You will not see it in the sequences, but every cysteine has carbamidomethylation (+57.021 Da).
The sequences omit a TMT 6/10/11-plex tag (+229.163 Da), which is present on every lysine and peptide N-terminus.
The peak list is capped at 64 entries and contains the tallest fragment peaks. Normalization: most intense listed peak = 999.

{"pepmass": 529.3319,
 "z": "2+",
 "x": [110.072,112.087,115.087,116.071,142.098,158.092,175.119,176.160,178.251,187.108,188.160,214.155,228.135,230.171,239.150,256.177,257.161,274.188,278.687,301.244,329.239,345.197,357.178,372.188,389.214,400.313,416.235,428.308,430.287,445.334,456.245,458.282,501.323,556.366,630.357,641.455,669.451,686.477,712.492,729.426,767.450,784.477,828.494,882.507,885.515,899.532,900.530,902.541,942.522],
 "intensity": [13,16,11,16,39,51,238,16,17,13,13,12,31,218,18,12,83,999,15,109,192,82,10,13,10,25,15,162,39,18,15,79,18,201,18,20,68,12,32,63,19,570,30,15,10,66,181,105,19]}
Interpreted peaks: 175.119 y1, 274.188 y2, 389.214 y3, 630.357 y5, 729.426 y6, 329.239 b1, 428.308 b2, 556.366 b3, 669.451 b4, 784.477 b5, 158.092 y1-NH3, 256.177 y2-H2O, 257.161 y2-NH3, 372.188 y3-NH3, 767.450 b5-NH3, 301.244 a1, 400.313 a2, 641.455 a4, 228.135 internal VQ, 357.178 internal QLD, 456.245 internal VQLD, 112.087 imm(R-NH3), 230.171 tag ion
Suggested sequence: VVQLDVR [secure, 99%]
PTMs: only the fixed ones; Share of listed intensity explained: 78%; Backbone bonds with an ion: 6 of 6; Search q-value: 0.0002; Observed mass: 1056.649 Da

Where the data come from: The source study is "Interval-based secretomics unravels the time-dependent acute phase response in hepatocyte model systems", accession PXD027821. Sample organism: Homo sapiens. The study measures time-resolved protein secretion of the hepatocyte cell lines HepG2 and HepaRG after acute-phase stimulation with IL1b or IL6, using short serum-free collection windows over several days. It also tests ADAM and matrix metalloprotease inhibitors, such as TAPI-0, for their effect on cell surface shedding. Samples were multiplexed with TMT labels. Experimental condition: material: secretome (cell culture supernatant). Digested with trypsin. MS used: Q Exactive.